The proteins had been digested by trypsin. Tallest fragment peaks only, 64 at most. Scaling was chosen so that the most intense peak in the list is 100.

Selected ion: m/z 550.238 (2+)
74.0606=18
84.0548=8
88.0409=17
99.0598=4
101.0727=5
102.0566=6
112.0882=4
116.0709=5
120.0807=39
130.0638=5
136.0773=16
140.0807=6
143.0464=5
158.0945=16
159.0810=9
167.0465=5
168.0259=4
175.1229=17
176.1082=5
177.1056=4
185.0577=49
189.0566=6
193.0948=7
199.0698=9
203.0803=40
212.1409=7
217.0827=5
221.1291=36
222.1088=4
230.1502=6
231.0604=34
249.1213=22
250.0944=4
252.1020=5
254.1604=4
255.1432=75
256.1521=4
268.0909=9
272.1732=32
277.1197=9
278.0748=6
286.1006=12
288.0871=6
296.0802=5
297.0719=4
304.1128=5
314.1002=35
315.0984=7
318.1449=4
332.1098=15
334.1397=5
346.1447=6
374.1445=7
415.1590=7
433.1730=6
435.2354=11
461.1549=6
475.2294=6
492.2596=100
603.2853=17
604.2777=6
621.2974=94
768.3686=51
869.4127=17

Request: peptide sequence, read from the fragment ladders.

The uncharged mass of the precursor at m/z 550.238 (2+) is 1098.461 Da.

y ladder from the C-terminus, baseline water + proton = 19.018:
y1 175.1229: +156.1051 = R
y2 272.1732: +97.0503 = P
y3 435.2354: +163.0622 = Y
y4 492.2596: +57.0242 = G
y5 621.2974: +129.0378 = E
y6 768.3686: +147.0712 = F
y7 869.4127: +101.0441 = T
Taking the last y ion from MH+ leaves 230.06 = perhaps D + D

In the b series, reading runs from the N-terminus and begins at a proton (1.007):
b2 231.0604: +230.0531 = perhaps D + D
b3 332.1098: +101.0494 = T

Result: [gap 230.0531]TFEGYPR, incomplete where a mass is shown.

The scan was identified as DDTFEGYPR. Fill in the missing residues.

The gap of 230.0531 is DD, calculated 230.054.
Peptide mass: 1098.462 Da (calculated).

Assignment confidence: 99%
Identified fragments:
m/z 74.0606: Imm-T
m/z 88.0409: a1
m/z 102.0566: Imm-E
m/z 112.0882: Imm-R-NH3
m/z 120.0807: Imm-F
m/z 136.0773: Imm-Y
m/z 158.0945: y1-NH3
m/z 175.1229: y1
m/z 199.0698: int. DT-H2O
m/z 217.0827: int. DT
m/z 221.1291: int. TF-CO
m/z 231.0604: b2
m/z 249.1213: int. TF
m/z 254.1604: y2-H2O
m/z 255.1432: y2-NH3
m/z 272.1732: y2
m/z 277.1197: int. FE
m/z 304.1128: a3
m/z 314.1002: b3-H2O
m/z 315.0984: b3-H2O M+1
m/z 318.1449: int. GYP
m/z 332.1098: b3
m/z 334.1397: int. FEG
m/z 435.2354: y3
m/z 461.1549: b4-H2O
m/z 475.2294: y4-NH3
m/z 492.2596: y4
m/z 603.2853: y5-H2O
m/z 604.2777: y5-NH3
m/z 621.2974: y5
m/z 768.3686: y6
m/z 869.4127: y7